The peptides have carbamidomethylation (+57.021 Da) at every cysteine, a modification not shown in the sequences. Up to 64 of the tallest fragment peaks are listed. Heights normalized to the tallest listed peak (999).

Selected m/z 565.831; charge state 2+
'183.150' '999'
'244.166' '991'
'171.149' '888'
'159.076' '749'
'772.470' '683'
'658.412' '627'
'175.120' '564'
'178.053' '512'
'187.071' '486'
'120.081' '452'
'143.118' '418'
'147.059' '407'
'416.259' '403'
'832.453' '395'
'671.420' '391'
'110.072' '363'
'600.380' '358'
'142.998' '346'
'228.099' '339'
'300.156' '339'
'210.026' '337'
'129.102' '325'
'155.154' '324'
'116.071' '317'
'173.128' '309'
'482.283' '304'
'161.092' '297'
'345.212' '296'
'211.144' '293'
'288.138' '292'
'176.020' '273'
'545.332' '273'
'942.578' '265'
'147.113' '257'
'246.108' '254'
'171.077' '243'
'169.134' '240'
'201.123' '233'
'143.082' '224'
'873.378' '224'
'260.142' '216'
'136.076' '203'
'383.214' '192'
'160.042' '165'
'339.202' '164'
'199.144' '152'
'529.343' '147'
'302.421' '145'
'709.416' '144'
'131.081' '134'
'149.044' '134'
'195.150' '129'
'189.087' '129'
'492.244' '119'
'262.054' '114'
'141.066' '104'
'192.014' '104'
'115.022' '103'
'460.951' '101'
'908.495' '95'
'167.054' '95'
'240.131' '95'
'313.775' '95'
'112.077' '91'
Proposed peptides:
1. STGLTAALGIAR | 99%
Modifications: none
Molecular formula: C48H87N15O16
Calculated mass: 1129.6455 Da
Share of listed intensity explained: 21%
Bonds covered: 8 of 11
Annotation:
- 175.120: y1+
- 416.259: y4+
- 529.343: y5+
- 600.380: y6+
- 671.420: y7+
- 772.470: y8+
- 942.578: y10+
- 189.087: b2+
- 246.108: b3+
- 171.077: b2-H2O+
- 228.099: b3-H2O+
- 161.092: a2+

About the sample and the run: Digestion was done with trypsin. Data acquired on Orbitrap Fusion. Charge deconvolution was applied to those fragments whose charge was readable.